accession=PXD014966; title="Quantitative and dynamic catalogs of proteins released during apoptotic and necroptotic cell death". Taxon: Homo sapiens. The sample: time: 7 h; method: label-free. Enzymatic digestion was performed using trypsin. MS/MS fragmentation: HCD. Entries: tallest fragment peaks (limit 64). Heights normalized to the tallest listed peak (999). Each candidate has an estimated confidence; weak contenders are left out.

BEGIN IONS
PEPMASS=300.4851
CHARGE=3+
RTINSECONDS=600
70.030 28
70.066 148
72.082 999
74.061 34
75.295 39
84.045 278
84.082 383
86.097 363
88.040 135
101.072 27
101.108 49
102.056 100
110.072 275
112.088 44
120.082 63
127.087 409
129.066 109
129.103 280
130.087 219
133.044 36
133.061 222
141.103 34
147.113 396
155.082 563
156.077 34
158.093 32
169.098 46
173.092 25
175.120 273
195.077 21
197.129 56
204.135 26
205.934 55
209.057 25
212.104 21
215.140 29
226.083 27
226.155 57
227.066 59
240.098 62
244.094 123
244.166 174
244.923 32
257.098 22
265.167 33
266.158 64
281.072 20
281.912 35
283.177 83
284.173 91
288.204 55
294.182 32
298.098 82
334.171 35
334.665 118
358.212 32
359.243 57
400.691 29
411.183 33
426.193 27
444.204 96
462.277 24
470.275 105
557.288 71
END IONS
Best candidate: VDQIC[Carbamidomethyl]HK 0.95
Mods: carbamidomethylation on C5
Molecular formula: C37H62N12O12S
Calculated mass: 898.4331 Da
Mass error: +0.4 ppm
Share of listed intensity explained: 52%
From protein: SUMO-activating enzyme subunit 1 (SAE1, Q9UBE0)
Protein's organism: Homo sapiens
Residues whose order the peaks leave open: D2-Q3
Interpreted peaks: y1 = 147.11 | y1²⁺ = 74.06 | y2 = 284.17 | y3 = 444.20 | y4 = 557.29 | y6²⁺ = 400.69 | y1-H2O = 129.10 | y1-NH3 = 130.09 | y3-H2O = 426.19 | y5-NH3²⁺ = 334.67 | IC[Carbamidomethyl]H internal = 411.18 | immonium V = 72.08 | immonium Q-NH3 = 84.05 | immonium K-NH3 = 84.08 | immonium L/I = 86.10 | immonium D = 88.04 | immonium Q = 101.07 | immonium K = 101.11 | immonium H = 110.07 | immonium C(cam) = 133.04